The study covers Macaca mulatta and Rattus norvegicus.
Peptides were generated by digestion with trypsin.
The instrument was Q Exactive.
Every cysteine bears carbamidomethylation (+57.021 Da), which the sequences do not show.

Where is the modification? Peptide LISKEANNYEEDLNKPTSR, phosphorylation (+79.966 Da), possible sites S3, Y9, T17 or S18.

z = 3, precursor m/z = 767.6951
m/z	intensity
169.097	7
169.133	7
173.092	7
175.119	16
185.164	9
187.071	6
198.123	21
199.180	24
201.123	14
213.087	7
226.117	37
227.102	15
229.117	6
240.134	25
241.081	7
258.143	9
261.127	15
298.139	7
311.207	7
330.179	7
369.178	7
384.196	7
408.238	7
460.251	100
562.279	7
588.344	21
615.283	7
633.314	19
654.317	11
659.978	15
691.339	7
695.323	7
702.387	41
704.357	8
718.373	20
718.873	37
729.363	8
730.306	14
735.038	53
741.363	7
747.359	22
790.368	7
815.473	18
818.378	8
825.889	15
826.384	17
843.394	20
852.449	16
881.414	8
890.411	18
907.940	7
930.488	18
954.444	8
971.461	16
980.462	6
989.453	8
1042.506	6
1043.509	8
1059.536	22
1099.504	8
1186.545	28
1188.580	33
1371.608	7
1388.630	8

Take y14^2 at 825.889, y15^2 at 890.411 and y16^2 at 954.444: this evidence fits S3 and not Y9. The observation of y4 at 460.251, y6 at 702.387 and y10 at 1188.580 is consistent with S3 and inconsistent with T17. Ion evidence (y4 at 460.251, y6 at 702.387 and y10 at 1188.580) fits S3, not S18. LIS[+79.9663]KEANNYEEDLNKPTSR, with S3 as the site.

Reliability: confident
Fragment assignments:
- 175.119: y1 +R
- 460.251: y4 +PTS
- 588.344: y5 +K
- 702.387: y6 +N
- 815.473: y7 +L
- 408.238: y7^2
- 930.488: y8 +D
- 1059.536: y9 +E
- 1188.580: y10 +E
- 790.368: y13^2 +NNY
- 825.889: y14^2 +A
- 890.411: y15^2 +E
- 954.444: y16^2 +K
- 1042.506: y9-NH3
- 881.414: y15-H2O^2
- 818.378: b7-H2O
- 852.449: b8-H3PO4
- 1388.630: b12-H3PO4
- 199.180: a2
- 735.038: parent-H3PO4^3
- 201.123: internal-DL-CO
- 229.117: internal-DL
- 240.134: internal-KE-H2O
- 258.143: internal-KE
- 826.384: y14^2 13C
- 1043.509: y9-NH3 13C